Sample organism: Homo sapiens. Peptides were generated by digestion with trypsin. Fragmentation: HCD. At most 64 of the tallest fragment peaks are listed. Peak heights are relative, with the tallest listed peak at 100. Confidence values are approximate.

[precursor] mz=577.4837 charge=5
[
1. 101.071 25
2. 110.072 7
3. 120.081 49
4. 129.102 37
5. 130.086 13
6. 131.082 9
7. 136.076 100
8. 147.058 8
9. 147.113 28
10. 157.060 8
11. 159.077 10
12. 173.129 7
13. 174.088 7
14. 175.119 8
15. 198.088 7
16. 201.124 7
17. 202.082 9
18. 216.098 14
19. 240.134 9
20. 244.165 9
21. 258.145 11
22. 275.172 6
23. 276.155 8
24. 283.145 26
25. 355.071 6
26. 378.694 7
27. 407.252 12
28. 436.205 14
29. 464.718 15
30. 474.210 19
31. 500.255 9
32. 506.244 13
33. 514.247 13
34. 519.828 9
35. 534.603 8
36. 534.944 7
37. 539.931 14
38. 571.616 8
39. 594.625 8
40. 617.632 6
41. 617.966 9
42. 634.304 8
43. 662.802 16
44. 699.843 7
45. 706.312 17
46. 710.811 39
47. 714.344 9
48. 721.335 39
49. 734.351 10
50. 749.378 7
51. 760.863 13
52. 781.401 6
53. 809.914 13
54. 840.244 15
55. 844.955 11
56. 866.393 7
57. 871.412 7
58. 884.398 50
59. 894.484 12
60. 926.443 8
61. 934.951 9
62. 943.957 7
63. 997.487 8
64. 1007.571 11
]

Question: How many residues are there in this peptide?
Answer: Number of residues: 25.

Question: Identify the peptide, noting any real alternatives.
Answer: RLHYGEN[Deamidated]GVQKDVSQSSIYSQTEEK 0.99

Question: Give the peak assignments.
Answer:
147.11  y1
276.16  y2
506.24  y4
634.30  y5
721.34  y6
884.40  y7
997.49  y8
407.25  b3
378.69  b6++
871.41  b7
436.21  b7++
464.72  b8++
514.25  b9++
699.84  b12++
749.38  b13++
571.62  b15+++
943.96  b17++
129.10  y1-H2O
130.09  y1-NH3
258.15  y2-H2O
866.39  y7-H2O
734.35  y13-H2O++
934.95  b17-H2O++
173.13  int SI-CO
198.09  int SQ-H2O
201.12  int SI
216.10  int SQ
101.07  Imm-Q
110.07  Imm-H
136.08  Imm-Y

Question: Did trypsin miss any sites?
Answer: 2, namely after R1 and K11.

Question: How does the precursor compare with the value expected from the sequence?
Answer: Theoretical m/z = 577.4809, thus error = +4.8 ppm.